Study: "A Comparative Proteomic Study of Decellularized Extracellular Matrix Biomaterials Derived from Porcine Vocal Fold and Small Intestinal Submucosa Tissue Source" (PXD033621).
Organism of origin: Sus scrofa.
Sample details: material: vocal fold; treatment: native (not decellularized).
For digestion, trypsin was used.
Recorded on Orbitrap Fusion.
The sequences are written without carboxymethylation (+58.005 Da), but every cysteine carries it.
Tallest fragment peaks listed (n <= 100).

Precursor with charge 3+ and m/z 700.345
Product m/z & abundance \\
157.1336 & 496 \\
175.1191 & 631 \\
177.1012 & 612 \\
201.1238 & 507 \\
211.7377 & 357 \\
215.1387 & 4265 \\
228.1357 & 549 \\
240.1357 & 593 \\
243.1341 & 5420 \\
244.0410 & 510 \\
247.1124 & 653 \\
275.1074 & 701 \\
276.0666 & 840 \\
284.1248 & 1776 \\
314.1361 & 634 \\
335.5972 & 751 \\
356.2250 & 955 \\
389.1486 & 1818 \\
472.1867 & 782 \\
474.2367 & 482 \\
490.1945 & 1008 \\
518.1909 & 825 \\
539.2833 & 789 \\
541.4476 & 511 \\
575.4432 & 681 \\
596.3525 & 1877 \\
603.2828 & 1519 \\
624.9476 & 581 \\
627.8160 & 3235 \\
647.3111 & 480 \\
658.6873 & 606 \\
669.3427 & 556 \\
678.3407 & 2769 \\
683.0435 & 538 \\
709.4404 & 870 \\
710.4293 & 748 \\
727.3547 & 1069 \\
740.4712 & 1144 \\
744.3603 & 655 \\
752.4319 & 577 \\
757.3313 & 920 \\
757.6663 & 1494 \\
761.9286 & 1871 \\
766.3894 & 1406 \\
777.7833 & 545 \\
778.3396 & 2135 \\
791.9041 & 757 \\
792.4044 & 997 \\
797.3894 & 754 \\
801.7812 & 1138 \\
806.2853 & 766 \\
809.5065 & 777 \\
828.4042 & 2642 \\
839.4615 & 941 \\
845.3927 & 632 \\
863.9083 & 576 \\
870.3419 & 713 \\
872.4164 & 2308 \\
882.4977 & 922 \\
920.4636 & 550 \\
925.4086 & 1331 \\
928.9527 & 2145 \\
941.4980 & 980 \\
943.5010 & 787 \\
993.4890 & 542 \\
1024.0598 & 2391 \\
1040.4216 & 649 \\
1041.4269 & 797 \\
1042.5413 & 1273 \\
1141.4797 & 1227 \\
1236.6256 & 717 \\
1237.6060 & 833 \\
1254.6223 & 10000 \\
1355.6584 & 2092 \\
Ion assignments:
* 215.1387 = a2+
* 228.1357 = int(NL)
* 243.1341 = b2+
* 247.1124 = int(IC-CO)
* 275.1074 = int(IC)
* 276.0666 = int(CN)
* 314.1361 = int(TPD)
* 356.2250 = b3+
* 389.1486 = int(ICN)
* 490.1945 = int(CNLT)
* 518.1909 = int(EICN)
* 627.8160 = y11++
* 669.3427 = y12-H2O++
* 678.3407 = y12++
* 727.3547 = y6+
* 744.3603 = b6+
* 791.9041 = y14++
* 792.4044 = y14++ M+1
* 828.4042 = y7+
* 863.9083 = y15-NH3++
* 872.4164 = y15++
* 928.9527 = y16++
* 941.4980 = y8+
* 993.4890 = y17++
* 1042.5413 = y9+
* 1236.6256 = y11-H2O+
* 1237.6060 = y11-NH3+
* 1254.6223 = y11+
* 1355.6584 = y12+
Candidates: {"LEICNLTPDTLTSDSYKK": "99%"}
PTMs: only the fixed ones
Chemical formula: C90H147N21O34S
Backbone bonds with an ion: 10 of 17
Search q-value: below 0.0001
Residues whose order the peaks leave open: N5-L6, P8-D9, S13-K18